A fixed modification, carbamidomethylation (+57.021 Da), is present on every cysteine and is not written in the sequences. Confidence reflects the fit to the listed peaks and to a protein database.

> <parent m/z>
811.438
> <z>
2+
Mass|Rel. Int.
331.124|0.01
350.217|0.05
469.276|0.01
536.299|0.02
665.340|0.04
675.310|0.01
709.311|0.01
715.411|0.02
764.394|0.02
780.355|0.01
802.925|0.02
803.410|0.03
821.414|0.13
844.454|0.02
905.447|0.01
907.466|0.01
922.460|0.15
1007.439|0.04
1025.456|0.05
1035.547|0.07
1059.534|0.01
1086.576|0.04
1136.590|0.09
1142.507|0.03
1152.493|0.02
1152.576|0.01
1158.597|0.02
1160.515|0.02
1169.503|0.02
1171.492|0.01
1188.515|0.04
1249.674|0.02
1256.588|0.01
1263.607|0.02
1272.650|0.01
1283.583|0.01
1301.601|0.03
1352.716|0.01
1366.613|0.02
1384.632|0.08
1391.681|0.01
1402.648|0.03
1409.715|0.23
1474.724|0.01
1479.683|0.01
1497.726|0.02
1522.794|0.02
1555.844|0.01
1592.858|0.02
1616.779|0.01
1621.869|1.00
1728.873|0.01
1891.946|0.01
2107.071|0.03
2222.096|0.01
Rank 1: VIHWELENNQVLK
How sure: high
Elemental formula: C74H116N20O21; Bonds covered: 8 of 12; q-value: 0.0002; Order not shown by the fragments: N8-Q10, V11-K13
Peak assignments:
| m/z | ion |
|---|---|
| 350.217 | b3 |
| 536.299 | b4 |
| 665.340 | b5 |
| 715.411 | y6 |
| 802.925 | precursor-NH3++ |
| 844.454 | y7 |
| 907.466 | b7 |
| 1086.576 | y9 |
| 1263.607 | b10 |
| 1272.650 | y10 |
| 1391.681 | y11-H2O |
| 1409.715 | y11 |
| 1522.794 | y12 |
| 1621.869 | precursor |

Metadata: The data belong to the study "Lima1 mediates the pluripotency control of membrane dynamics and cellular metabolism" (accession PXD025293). Taxonomy: Mus musculus. The sample: treatment: proximity-dependent biotinylation of Lima1 interactors; extract: anti-biotin antibody enrichment of biotinylated peptides. Proteins were proteolysed with trypsin. The peptides were measured on timsTOF Pro. Note that fragments of known charge are reported as if singly charged.